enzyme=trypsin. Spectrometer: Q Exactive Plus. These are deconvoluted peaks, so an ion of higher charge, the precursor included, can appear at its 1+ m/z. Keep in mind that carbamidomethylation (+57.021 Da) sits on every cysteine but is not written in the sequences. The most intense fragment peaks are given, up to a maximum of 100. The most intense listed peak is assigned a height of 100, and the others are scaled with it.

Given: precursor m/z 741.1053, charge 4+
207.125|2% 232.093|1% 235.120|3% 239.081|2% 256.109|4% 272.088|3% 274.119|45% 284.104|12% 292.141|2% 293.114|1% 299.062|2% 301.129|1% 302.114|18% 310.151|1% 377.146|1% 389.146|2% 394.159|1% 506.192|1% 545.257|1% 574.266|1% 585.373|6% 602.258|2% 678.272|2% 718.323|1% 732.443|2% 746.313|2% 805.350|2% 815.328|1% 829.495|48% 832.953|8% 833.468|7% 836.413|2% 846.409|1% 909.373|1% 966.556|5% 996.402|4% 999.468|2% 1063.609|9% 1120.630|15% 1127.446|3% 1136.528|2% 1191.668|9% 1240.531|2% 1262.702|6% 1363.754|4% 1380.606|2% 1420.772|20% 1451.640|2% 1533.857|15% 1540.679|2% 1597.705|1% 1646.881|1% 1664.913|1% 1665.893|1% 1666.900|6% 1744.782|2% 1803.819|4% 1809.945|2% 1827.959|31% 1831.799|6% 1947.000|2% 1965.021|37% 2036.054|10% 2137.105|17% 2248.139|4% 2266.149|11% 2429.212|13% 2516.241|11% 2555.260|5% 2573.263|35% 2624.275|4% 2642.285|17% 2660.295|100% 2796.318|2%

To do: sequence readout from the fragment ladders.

At charge 4+, a precursor m/z of 741.1053 gives a neutral mass of 2960.392 Da.

y series from the C-terminal end, starting value H2O + H+ (19.018):
y ion 585.373: +566.355 = an unassigned stretch
y ion 732.443: +147.070 = F
y ion 829.495: +97.052 = P
y ion 966.556: +137.061 = H
y ion 1063.609: +97.053 = P
y ion 1120.630: +57.021 = G
y ion 1191.668: +71.038 = A
y ion 1262.702: +71.034 = A
y ion 1363.754: +101.052 = T
y ion 1420.772: +57.018 = G
y ion 1533.857: +113.085 = L/I
y ion 1827.959: +294.102 = tentatively F + M(+15.99), or M + Y, order unknown
y ion 1965.021: +137.062 = H
y ion 2036.054: +71.033 = A
y ion 2137.105: +101.051 = T
y ion 2266.149: +129.044 = E
y ion 2429.212: +163.063 = Y
y ion 2516.241: +87.029 = S
y ion 2573.263: +57.022 = G
y ion 2660.295: +87.032 = S
MH+ minus the last y ion: 301.10 = tentatively D + W, order unknown

Reading the b ions from the N-terminus, with a proton (1.007) as the start:
b2 302.114: +301.107 = tentatively D + W, order unknown
b3 389.146: +87.032 = S

Reading, N- to C-terminus: [301.107]SGSYETAH[294.102]LGTAAGPHPF[566.355] (unresolved stretches are given as masses). Read L as L or I.

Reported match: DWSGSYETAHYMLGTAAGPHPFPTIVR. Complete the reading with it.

- DW: calculated 301.106, observed 301.107
- YM: calculated 294.104, observed 294.102
- PTIVR: calculated 566.354, observed 566.355
Peptide mass: 2960.392 Da (calculated).

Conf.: 99%
Fragment annotation:
207.125: int(PH-CO)
232.093: int(SGS)
235.120: int(PH)
274.119: a2+
284.104: b2-H2O+
292.141: int(GPH)
293.114: int(YE)
301.129: int(HY)
302.114: b2+
310.151: int(TAH)
389.146: b3+
394.159: int(YET)
545.257: int(HYML)
585.373: y5+
732.443: y6+
829.495: y7+
832.953: y16++
966.556: y8+
1063.609: y9+
1120.630: y10+
1191.668: y11+
1262.702: y12+
1363.754: y13+
1420.772: y14+
1533.857: y15+
1646.881: y16-H2O+
1809.945: y17-H2O+
1827.959: y17+
1947.000: y18-H2O+
1965.021: y18+
2036.054: y19+
2137.105: y20+
2248.139: y21-H2O+
2266.149: y21+
2429.212: y22+
2516.241: y23+
2555.260: y24-H2O+
2573.263: y24+
2642.285: y25-H2O+
2660.295: y25+